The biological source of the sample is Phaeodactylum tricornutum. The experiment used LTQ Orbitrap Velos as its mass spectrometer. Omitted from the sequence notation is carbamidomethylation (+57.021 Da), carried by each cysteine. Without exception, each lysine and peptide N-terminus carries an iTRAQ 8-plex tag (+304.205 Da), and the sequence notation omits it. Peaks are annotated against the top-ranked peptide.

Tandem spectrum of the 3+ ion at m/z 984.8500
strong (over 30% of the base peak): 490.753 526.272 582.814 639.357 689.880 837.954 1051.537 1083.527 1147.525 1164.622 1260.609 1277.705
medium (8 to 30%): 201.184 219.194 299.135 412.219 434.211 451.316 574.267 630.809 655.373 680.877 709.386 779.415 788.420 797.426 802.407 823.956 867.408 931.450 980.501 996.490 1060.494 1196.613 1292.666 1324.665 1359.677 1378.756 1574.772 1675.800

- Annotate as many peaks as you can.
  451.32  y1
655.37  y3
802.41  y4
931.45  y5
1060.49  y6
1147.53  y7
574.27  y7^2
1260.61  y8
630.81  y8^2
1359.68  y9
1574.77  y12
1675.80  y13
980.50  b6
1051.54  b7
1164.62  b8
1277.71  b9
1378.76  b10
996.49  y6-CH4SO
1083.53  y7-CH4SO
1196.61  y8-CH4SO

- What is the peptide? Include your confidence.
    ATM[Oxidation]QDLAILTGGTVISEEM[Oxidation]GM[Oxidation]K [high, 99%]

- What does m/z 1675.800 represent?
  You are looking at y13 at m/z 1675.800, which corresponds to the last 13 residues (TGGTVISEEMGMK), charge 1+.